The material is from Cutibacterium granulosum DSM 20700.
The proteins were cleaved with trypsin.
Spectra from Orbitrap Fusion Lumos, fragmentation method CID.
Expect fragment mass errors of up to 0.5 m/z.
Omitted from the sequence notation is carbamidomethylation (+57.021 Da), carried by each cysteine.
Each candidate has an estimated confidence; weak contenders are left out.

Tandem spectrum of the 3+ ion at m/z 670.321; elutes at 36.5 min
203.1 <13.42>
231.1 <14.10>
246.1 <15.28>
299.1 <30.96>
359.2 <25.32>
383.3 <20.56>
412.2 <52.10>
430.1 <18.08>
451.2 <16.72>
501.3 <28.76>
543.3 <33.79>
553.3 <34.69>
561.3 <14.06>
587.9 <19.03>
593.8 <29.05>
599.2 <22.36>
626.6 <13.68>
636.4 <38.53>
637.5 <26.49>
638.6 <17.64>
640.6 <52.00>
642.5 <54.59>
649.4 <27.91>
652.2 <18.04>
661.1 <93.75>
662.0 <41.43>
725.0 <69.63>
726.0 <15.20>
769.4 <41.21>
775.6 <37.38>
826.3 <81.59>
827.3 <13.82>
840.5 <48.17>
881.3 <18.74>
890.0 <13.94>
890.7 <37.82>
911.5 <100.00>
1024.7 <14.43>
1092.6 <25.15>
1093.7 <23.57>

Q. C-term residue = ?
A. Arginine [R].

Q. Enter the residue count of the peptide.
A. Residues: 18.

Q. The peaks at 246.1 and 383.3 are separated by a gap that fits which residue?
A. The gap equals 137.2 and corresponds to histidine (H), which has a residue mass of 137.1.

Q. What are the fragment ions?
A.
203.1,a(2)
231.1,b(2)
246.1,y(2)
359.2,b(3)
383.3,y(3)
543.3,b(5)-H2O
561.3,b(5)
593.8,y(16)(3+)
599.2,y(5)-H2O
725.0,y(13)(2+)
769.4,b(14)-H2O(2+)
775.6,y(14)(2+)
826.3,y(15)(2+)
840.5,y(7)-H2O
890.0,y(16)(2+)

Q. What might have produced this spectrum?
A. MVQTTGDTGPYLQYAHAR [99%]

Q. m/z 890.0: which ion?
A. The ion y(16)(2+) gives the peak at m/z 890.0; it corresponds to the last 16 residues (QTTGDTGPYLQYAHAR), charge 2+.

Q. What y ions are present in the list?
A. y2, y3, y13, y14, y15 and y16.

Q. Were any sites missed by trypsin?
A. It has none.

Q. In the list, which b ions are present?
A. b2, b3 and b5.